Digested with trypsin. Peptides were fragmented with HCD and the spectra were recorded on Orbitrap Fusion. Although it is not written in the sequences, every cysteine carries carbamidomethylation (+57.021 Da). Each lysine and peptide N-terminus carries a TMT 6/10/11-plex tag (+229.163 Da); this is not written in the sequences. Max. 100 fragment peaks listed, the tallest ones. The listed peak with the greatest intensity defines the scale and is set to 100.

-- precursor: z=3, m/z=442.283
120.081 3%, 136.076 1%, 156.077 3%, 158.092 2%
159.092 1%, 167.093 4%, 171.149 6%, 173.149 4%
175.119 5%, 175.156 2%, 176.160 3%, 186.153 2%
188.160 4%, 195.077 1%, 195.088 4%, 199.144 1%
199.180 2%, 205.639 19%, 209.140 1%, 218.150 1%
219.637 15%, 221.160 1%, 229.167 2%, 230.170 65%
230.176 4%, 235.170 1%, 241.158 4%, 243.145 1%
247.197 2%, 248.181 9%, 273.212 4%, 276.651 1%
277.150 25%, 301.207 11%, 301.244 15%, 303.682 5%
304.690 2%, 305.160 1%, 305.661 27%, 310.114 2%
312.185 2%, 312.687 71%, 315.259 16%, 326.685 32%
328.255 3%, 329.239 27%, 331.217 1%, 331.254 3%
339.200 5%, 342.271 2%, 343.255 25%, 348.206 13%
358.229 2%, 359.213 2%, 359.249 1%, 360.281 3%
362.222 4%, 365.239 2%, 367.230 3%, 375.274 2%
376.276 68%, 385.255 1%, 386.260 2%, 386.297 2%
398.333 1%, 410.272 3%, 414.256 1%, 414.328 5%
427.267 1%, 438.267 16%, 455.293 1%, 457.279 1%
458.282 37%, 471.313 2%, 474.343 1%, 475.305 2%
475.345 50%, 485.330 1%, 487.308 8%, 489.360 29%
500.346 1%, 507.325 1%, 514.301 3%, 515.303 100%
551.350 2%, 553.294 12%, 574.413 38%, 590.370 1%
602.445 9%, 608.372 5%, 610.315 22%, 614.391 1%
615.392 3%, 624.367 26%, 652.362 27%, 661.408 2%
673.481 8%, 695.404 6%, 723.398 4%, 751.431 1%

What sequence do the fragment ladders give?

In neutral form, the 3+ precursor at m/z 442.283 has a mass of 1323.827 Da.

y series | from C-terminus | start H2O + H+ (19.018):
y1 376.276: +357.258 = K(+229.16)
y2 489.360: +113.084 = L/I
y3 602.445: +113.085 = L/I
Beyond the last y ion, up to the whole peptide (MH+): 722.39 = residues not identified by this step

b series read N-terminus first; origin at a proton (1.007):
b1 301.207: +300.200 = A with the terminal +229.16
b2 438.267: +137.060 = H
b3 553.294: +115.027 = D
b4 610.315: +57.021 = G
b5 723.398: +113.083 = L/I
(MH+ - H2O) less the final b ion: 583.43 = residues not identified by this step

Peptide match AHDGIILK; calc. mass 1323.828 Da. The ladders do not distinguish L from I.

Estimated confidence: secure
Labelled peaks: 219.637 -> b2++, 230.170 -> cleaved tag, 273.212 -> a1, 277.150 -> b3++, 301.207 -> b1, 305.661 -> b4++, 310.114 -> HDG internal, 359.249 -> y1-NH3, 376.276 -> y1, 410.272 -> a2, 438.267 -> b2, 489.360 -> y2, 553.294 -> b3, 602.445 -> y3, 610.315 -> b4, 695.404 -> a5, 723.398 -> b5